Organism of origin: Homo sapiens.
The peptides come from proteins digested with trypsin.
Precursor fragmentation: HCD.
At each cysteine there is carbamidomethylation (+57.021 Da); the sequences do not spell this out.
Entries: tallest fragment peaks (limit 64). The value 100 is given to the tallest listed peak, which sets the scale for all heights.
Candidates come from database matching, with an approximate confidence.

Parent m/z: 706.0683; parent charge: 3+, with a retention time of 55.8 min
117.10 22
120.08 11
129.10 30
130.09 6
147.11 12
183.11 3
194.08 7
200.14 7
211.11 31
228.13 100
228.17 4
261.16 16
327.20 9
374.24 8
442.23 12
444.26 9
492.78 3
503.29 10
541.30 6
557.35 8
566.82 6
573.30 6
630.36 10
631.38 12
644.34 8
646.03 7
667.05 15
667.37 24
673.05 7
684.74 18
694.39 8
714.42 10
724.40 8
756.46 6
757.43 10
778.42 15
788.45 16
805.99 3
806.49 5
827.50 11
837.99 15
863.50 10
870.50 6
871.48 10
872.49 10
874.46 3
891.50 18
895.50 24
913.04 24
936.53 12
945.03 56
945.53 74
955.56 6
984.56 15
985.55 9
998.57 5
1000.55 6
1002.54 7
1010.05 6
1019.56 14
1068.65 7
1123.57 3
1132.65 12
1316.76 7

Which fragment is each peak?
147.11 y1 +K; 261.16 y2 +N; 374.24 y3 +L; 503.29 y4 +E; 631.38 y5 +K; 778.42 y6 +M(ox); 891.50 y7 +I; 1019.56 y8 +Q; 1132.65 y9 +L; 566.82 y9++; 1316.76 y11 +AI; 788.45 y13++ +KM; 837.99 y14++ +V; 895.50 y15++ +D; 945.03 y16++ +V; 630.36 y16+++; 673.05 y17+++ +Q; 228.13 b2 +VQ; 327.20 b3 +V; 442.23 b4 +D; 541.30 b5 +V; 871.48 b8 +KMA; 984.56 b9 +I; 492.78 b9++; 985.55 b17++; 129.10 y1-H2O; 130.09 y1-NH3; 714.42 y6-CH4SO; 827.50 y7-CH4SO; 955.56 y8-CH4SO; 1002.54 y8-NH3; 1068.65 y9-CH4SO; 756.46 y13-CH4SO++; 805.99 y14-CH4SO++; 863.50 y15-CH4SO++; 913.04 y16-CH4SO++; 936.53 y16-NH3++; 1000.55 y17-NH3++; 211.11 b2-NH3; 200.14 a2; 684.74 precursor-CH4SO+++; 228.17 int. VK; 444.26 int. KMAI; 806.49 y14-CH4SO++ M+1; 945.53 y16++ M+1

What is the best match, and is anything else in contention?
VQVDVKMAILQIM(ox)KELNK
Estimated confidence: 99%
Alternatives: nothing close